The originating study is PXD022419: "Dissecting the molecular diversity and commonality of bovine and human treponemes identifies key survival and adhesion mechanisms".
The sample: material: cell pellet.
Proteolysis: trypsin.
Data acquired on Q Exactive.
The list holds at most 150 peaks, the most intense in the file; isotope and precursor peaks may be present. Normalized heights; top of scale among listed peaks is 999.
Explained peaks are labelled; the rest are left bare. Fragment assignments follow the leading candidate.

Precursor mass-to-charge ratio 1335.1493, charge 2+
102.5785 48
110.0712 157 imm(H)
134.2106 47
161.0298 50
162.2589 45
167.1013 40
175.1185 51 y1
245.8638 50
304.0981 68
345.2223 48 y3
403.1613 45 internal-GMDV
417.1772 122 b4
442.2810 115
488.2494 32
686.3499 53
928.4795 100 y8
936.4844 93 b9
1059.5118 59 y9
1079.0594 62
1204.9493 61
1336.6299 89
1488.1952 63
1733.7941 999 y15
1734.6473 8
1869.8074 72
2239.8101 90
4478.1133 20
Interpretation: LGMDVVLAHPEGYEVMPEVEEVAR (prob. 0.90)
Mods: none; Formula: C117H185N29O38S2; Calculated monoisotopic mass: 2668.2877 Da; Precursor error: -1.4 ppm; Share of listed intensity explained: 62%; Bond coverage: 6 of 23; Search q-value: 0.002; Measured neutral mass: 2668.284 Da